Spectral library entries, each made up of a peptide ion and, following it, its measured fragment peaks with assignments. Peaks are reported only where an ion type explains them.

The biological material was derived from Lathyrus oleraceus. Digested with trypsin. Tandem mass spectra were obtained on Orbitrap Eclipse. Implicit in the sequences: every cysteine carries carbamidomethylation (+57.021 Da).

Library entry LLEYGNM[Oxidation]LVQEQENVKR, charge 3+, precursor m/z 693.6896
136.075 <8> <imm Y>
175.119 <18> <y1+>
199.180 <100> <a2+>
215.139 <6> <internal LE-CO>
227.176 <39> <b2+>
243.134 <10> <internal LE>
303.214 <10> <y2+>
319.107 <10> <internal GNM[Oxidation]>
335.135 <5> <internal YGN>
356.219 <13> <b3+>
402.283 <5> <y3+>
432.192 <5> <internal GNM[Oxidation]L>
482.172 <4> <internal YGNM[Oxidation]>
507.257 <7> <y8-NH3++>
515.771 <4> <y8++>
516.327 <10> <y4+>
565.304 <8> <y9++>
621.846 <7> <y10++>
645.368 <12> <y5+>
663.361 <4> <y11-CH4SO++>
695.360 <7> <y11++>
748.895 <12> <y13-CH4SO++>
752.386 <6> <y12++>
756.405 <4> <y6-NH3+>
772.380 <4> <y13-NH3++>
772.883 <5> <y13-NH3++ isotope>
773.426 <27> <y6+>
780.894 <20> <y13++>
781.396 <25> <y13++ isotope>
830.426 <13> <y14-CH4SO++>
830.929 <18> <y14-CH4SO++ isotope>
837.384 <4> <b7+>
862.426 <31> <y14++>
862.928 <36> <y14++ isotope>
884.461 <5> <y7-H2O+>
894.947 <13> <y15-CH4SO++>
895.449 <19> <y15-CH4SO++ isotope>
902.469 <35> <y7+>
917.944 <10> <y15-H2O++>
918.441 <21> <y15-NH3++>
926.948 <25> <y15++>
927.449 <36> <y15++ isotope>
983.491 <7> <y16++>
983.988 <11> <y16++ isotope>
1012.517 <8> <y8-H2O+>
1013.503 <20> <y8-NH3+>
1030.527 <83> <y8+>
1112.567 <5> <y9-NH3+>
1129.596 <44> <y9+>
1242.681 <19> <y10+>
Probability: 99%